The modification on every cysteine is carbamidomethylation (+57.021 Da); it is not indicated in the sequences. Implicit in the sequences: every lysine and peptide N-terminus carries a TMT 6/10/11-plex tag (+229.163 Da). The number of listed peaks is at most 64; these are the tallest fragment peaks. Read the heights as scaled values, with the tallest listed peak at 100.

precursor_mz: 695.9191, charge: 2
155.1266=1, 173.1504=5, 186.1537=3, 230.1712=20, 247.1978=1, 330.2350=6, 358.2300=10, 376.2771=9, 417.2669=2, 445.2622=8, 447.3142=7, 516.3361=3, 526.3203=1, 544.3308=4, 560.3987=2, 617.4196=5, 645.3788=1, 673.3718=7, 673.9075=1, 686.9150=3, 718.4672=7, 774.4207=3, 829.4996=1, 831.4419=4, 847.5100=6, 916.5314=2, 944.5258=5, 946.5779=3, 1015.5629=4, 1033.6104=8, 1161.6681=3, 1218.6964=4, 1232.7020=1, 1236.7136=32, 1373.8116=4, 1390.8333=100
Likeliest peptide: QSVETGLAK
P(correct): 99%
Next best: none found
Modifications: only the fixed ones; Chemical formula: C55[13C]8H109N13[15N]2O19; Bonds covered: 8 of 8; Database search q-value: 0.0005; Protein: ATP-dependent Clp protease ATP-binding subunit (clpC2, Q0K1F3); Location: 855-863; Organism: Cupriavidus necator; Observed mass: 1389.824 Da
What each peak is:
  1390.8333 p
  230.1712 intact tag
  358.2300 b1
  376.2771 y1
  445.2622 b2
  1033.6104 y8
  673.3718 b4
  718.4672 y5
  447.3142 y2
  330.2350 a1
  847.5100 y6
  617.4196 y4
  944.5258 b7
  831.4419 b6
  544.3308 b3
  1015.5629 b8
  774.4207 b5
  686.9150 p-H2O(2+)
  946.5779 y7
  516.3361 a3
  560.3987 y3
  417.2669 a2
  916.5314 a7
  526.3203 b3-H2O
  645.3788 a4
  829.4996 y6-H2O

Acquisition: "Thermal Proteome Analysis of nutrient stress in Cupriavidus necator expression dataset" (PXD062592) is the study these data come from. This sample is of Cupriavidus necator H16 origin. Recorded for this sample: strain: H16; material: cells. The digesting enzyme was trypsin. MS used: Q Exactive. Multiply charged fragments may be listed at their singly charged m/z, since the data were charge-deconvoluted.